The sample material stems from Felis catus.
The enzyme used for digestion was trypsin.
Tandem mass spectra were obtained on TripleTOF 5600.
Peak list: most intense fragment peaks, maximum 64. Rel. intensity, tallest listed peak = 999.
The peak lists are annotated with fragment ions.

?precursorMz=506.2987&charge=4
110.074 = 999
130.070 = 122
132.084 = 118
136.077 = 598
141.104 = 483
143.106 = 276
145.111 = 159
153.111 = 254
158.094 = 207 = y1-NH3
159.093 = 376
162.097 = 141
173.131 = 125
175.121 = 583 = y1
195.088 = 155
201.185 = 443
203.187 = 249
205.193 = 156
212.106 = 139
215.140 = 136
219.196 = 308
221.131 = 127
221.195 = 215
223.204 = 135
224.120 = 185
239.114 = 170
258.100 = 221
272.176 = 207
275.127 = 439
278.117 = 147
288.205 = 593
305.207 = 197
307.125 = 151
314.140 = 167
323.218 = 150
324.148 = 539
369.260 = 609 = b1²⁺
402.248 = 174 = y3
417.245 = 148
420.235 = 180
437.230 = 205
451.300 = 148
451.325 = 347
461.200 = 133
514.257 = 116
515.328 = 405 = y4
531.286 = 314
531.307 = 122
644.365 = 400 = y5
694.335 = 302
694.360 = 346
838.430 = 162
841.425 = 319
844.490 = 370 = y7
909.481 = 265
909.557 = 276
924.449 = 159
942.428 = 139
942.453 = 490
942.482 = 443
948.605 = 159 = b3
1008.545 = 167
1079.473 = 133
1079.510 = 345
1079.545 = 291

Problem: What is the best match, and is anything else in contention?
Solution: (+304.21)-K(+304.21)PNTESLELQVR - confident

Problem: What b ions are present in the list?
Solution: b1 and b3.

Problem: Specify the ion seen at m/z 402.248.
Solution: For m/z 402.248, the assignment is y3: the last 3 residues (QVR), charge 1+.

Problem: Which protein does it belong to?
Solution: Extended synaptotagmin 1 (ESYT1, A0ABI7ZPZ3), residues 855 to 866.